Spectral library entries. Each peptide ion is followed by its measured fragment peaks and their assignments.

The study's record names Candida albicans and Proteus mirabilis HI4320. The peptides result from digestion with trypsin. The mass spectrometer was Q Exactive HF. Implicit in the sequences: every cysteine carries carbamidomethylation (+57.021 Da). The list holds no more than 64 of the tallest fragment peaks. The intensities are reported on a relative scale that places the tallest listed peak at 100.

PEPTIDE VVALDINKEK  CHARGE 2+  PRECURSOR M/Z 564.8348
120.081 7
129.102 28 y1-H2O
130.087 7 y1-NH3
136.076 5
143.118 48
147.113 9 y1
155.082 13
157.133 16
158.093 8
169.133 6
171.113 13
171.149 100 a2
175.119 16
183.112 8
185.128 8
185.165 5
199.144 54 b2
201.123 14
212.103 5
226.119 14
228.134 8
229.118 14
232.140 5
240.133 8
243.145 19
254.150 6
257.076 7
258.144 13 y2-H2O
267.116 69
270.180 15 b3
276.156 5 y2
284.142 14
300.156 22 internal-ALD
302.143 7
312.136 14
319.173 11
341.147 4
343.161 8 internal-DIN
372.186 5 internal-NKE
383.210 18
385.246 4
404.250 11 y3
418.241 16
449.193 5
485.271 5 internal-INKE
501.266 5 y4-NH3
518.292 18 y4
529.274 5
547.283 32
562.279 7
600.300 4
631.376 16 y5
646.352 35
674.319 5
691.315 6
729.388 6
746.405 21 y6
773.392 6
784.417 7
805.358 11
859.492 10 y7
902.415 14
930.526 33 y8
957.482 26
Match probability: 0.99